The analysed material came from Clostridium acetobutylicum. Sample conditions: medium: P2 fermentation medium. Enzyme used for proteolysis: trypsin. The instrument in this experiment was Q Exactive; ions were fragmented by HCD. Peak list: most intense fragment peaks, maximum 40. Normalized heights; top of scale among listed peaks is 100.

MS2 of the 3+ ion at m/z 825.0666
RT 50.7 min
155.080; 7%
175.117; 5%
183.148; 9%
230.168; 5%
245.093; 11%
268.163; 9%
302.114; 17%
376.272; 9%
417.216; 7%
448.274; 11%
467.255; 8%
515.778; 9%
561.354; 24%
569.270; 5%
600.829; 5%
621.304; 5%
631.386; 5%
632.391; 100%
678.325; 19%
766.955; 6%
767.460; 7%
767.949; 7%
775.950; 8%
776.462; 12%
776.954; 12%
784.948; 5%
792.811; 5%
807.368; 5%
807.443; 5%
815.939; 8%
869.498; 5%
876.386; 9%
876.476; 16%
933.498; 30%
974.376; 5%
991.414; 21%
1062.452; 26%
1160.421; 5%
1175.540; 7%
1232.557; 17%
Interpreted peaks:
175.117: y1
417.216: y3
621.304: y5
678.325: y6
807.368: y7
1160.421: y10
448.274: b2
561.354: b3
632.391: b4
876.476: b6
933.498: b7
876.386: y8-H3PO4
991.414: y9-H3PO4
1062.452: y10-H3PO4
1175.540: y11-H3PO4
1232.557: y12-H3PO4
869.498: b7-CH4SO
155.080: GP internal
245.093: PM(ox) internal
268.163: GPL internal
302.114: PM(ox)G internal
569.270: PM(ox)GPLG internal
230.168: intact tag
Rank 1: (tmt)-FALAPM(ox)GPLGLADS(ph)EGGFNQR (prob. 0.98)
Mods: a TMT 6/10/11-plex tag on the N-terminus, oxidation on M6 and phosphorylation on S14; Calculated monoisotopic mass: 2472.1712 Da; Share of listed intensity explained: 75%; Bonds covered: 11 of 20; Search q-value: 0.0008; Source protein: 2-enoate reductase (Two distinct NAD(FAD)-dependent dehydrogenase domains) (CA_C3371, Q97DV0); Position in protein: 22-42; Organism: Clostridium acetobutylicum; Neutral mass: 2472.178 Da; Residues the ladder does not order: F1-A2, P5-M6, P8-L11, A12-S14, G17-F18, N19-Q20